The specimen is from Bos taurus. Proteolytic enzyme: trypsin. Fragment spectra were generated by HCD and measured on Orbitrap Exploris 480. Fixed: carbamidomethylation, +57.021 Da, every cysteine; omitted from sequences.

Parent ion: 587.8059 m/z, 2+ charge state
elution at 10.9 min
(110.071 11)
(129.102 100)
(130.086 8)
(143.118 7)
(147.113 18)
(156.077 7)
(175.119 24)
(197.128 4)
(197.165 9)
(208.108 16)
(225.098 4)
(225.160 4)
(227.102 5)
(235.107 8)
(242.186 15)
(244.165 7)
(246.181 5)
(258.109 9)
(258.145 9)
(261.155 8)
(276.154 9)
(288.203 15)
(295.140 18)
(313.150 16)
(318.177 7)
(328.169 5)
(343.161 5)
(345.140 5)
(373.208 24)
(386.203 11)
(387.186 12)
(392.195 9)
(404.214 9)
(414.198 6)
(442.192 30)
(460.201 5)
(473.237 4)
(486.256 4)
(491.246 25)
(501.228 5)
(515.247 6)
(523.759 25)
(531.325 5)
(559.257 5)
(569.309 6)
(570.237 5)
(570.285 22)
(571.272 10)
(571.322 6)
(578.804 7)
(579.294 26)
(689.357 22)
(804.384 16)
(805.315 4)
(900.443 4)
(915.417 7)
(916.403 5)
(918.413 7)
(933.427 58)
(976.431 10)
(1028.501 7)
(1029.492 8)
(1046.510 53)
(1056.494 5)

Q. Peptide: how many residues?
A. 9 amino acid residues.

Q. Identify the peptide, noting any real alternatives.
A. KLEDEREQK
Assignment confidence: high

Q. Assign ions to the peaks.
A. 147.113 is y1, 404.214 is y3, 689.357 is y5, 804.384 is y6, 933.427 is y7, 1046.510 is y8, 523.759 is y8^2, 242.186 is b2, 486.256 is b4, 386.203 is b6^2, 900.443 is b7, 1028.501 is b8, 129.102 is y1-H2O, 130.086 is y1-NH3, 258.145 is y2-NH3, 387.186 is y3-NH3, 915.417 is y7-H2O, 916.403 is y7-NH3, 1029.492 is y8-NH3, 515.247 is y8-NH3^2, 225.160 is b2-NH3, 578.804 is precursor-H2O^2, 579.294 is precursor-NH3^2, 258.109 is int EQ

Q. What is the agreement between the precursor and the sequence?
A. Error -1.5 ppm vs. calculated m/z 587.8068.